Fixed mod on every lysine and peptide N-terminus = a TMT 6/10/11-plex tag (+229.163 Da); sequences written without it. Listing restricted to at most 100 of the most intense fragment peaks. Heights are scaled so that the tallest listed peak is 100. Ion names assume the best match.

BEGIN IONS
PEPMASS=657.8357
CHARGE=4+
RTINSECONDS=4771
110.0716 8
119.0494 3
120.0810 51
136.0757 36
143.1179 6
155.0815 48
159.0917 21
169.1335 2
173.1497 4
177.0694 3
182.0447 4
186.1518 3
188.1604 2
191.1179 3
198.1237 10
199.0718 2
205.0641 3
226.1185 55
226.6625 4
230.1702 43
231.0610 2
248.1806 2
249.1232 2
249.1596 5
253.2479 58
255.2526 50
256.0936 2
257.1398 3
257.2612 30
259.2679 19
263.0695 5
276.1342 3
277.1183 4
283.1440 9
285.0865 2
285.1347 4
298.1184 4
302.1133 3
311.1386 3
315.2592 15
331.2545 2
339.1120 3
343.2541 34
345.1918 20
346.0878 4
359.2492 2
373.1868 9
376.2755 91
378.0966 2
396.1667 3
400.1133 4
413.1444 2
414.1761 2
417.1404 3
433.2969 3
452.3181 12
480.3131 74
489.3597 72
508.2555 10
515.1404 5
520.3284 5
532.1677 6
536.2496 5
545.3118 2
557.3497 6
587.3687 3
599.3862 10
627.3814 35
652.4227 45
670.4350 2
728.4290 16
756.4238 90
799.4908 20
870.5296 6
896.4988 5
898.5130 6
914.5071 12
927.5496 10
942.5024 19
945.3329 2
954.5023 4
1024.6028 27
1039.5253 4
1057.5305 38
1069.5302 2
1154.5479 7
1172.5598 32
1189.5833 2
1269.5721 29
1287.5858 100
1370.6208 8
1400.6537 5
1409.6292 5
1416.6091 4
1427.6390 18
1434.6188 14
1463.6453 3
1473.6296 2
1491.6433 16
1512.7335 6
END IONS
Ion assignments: imm. H at 110.0716, imm. F at 120.0810, imm. Y at 136.0757, int(PG) at 155.0815, imm. W at 159.0917, int(M[Oxidation]G-CO) at 177.0694, int(M[Oxidation]G) at 205.0641, int(PGA) at 226.1185, intact tag at 230.1702, int(DD) at 231.0610, int(FE-CO) at 249.1232, int(HF-CO) at 257.1398, int(DM[Oxidation]) at 263.0695, int(GAF) at 276.1342, int(FE) at 277.1183, int(FY-CO) at 283.1440, int(HF) at 285.1347, int(WD) at 302.1133, int(FY) at 311.1386, a1 at 315.2592, b1 at 343.2541, int(DDD) at 346.0878, y1-NH3 at 359.2492, int(PGAF) at 373.1868, y1 at 376.2755, int(DDM[Oxidation]) at 378.0966, int(HFE-H2O) at 396.1667, int(HFE) at 414.1761, int(WDD) at 417.1404, a2 at 452.3181, b2 at 480.3131, y2 at 489.3597, int(WDDD) at 532.1677, int(PGAFY) at 536.2496, a3 at 599.3862, b3 at 627.3814, y3 at 652.4227, a4 at 728.4290, b4 at 756.4238, y4 at 799.4908, y5 at 870.5296, a5 at 914.5071, y6 at 927.5496, b5 at 942.5024, y7 at 1024.6028, b6-H2O at 1039.5253, b6 at 1057.5305, b7-H2O at 1154.5479, b7 at 1172.5598, b8-H2O at 1269.5721, b8 at 1287.5858, b9-CH4SO at 1370.6208, b9-H2O at 1416.6091, b10-CH4SO at 1427.6390, b9 at 1434.6188, a10 at 1463.6453, b10-H2O at 1473.6296, b10 at 1491.6433
Best match: IHFEWDDDM[Oxidation]GIPGAFYIK (confidence 99%)
Precursor error: +0.0 ppm | Matched intensity: 79% | Bond coverage: 17 of 17 | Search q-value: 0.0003 | Measured neutral mass: 2627.314 Da | Residues whose order the peaks leave open: none

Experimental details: Organism: Lathyrus oleraceus subsp. oleraceus. Conditions of this sample: material: seed protein isolate. The protein sample was treated with trypsin for digestion. Mass spectrometer used: Q Exactive.